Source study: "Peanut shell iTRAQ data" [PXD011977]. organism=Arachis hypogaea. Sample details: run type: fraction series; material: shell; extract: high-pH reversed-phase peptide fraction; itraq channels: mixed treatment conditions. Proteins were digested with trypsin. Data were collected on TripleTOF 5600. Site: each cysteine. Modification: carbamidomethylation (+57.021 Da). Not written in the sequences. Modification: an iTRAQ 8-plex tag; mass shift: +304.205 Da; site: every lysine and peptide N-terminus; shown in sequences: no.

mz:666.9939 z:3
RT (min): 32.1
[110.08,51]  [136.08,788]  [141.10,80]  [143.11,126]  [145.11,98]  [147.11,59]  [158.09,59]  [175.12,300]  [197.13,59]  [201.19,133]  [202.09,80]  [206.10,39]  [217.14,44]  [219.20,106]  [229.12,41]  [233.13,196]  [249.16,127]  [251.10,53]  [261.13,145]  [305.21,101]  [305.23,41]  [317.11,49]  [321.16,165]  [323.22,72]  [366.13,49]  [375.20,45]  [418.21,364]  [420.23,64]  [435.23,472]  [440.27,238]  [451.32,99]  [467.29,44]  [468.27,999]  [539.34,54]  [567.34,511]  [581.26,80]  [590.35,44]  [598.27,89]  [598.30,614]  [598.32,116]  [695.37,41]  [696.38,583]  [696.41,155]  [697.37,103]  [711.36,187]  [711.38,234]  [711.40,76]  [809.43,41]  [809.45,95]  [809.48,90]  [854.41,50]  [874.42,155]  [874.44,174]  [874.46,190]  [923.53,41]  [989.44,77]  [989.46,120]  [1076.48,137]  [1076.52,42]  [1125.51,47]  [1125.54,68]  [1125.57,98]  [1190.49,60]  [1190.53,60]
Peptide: YVELNSDYIYPYR
Certainty: 99%
Alternatives: nothing close
Modifications: only the fixed ones
Formula: C87[13C]7H135N20[15N]O27
Mass error: -22.1 ppm
Matched intensity: 52%
Source protein: Pyrophosphate--fructose 6-phosphate 1-phosphotransferase subunit beta (PFP-BETA, A0A444ZCU5)
Species: Arachis hypogaea
Order not shown by the fragments: P11-R13
Interpreted peaks:
[110.08,51] [n/a]  [136.08,788] [n/a]  [141.10,80] [n/a]  [143.11,126] [n/a]  [145.11,98] [n/a]  [147.11,59] [n/a]  [158.09,59] [y1-NH3]  [175.12,300] [n/a]  [197.13,59] [n/a]  [201.19,133] [n/a]  [202.09,80] [n/a]  [206.10,39] [n/a]  [217.14,44] [n/a]  [219.20,106] [n/a]  [229.12,41] [internal VE]  [233.13,196] [n/a]  [249.16,127] [n/a]  [251.10,53] [n/a]  [261.13,145] [n/a]  [305.21,101] [cleaved tag]  [305.23,41] [n/a]  [317.11,49] [n/a]  [321.16,165] [y2-NH3]  [323.22,72] [n/a]  [366.13,49] [internal SDY]  [375.20,45] [n/a]  [418.21,364] [y3-NH3]  [420.23,64] [n/a]  [435.23,472] [y3]  [440.27,238] [a1]  [451.32,99] [n/a]  [467.29,44] [n/a]  [468.27,999] [b1]  [539.34,54] [n/a]  [567.34,511] [b2]  [581.26,80] [y4-NH3]  [590.35,44] [n/a]  [598.27,89] [n/a]  [598.30,614] [y4]  [598.32,116] [n/a]  [695.37,41] [n/a]  [696.38,583] [b3]  [696.41,155] [n/a]  [697.37,103] [n/a]  [711.36,187] [n/a]  [711.38,234] [y5]  [711.40,76] [n/a]  [809.43,41] [n/a]  [809.45,95] [n/a]  [809.48,90] [b4]  [854.41,50] [n/a]  [874.42,155] [n/a]  [874.44,174] [y6]  [874.46,190] [n/a]  [923.53,41] [b5]  [989.44,77] [n/a]  [989.46,120] [y7]  [1076.48,137] [n/a]  [1076.52,42] [y8]  [1125.51,47] [n/a]  [1125.54,68] [n/a]  [1125.57,98] [b7]  [1190.49,60] [n/a]  [1190.53,60] [y9]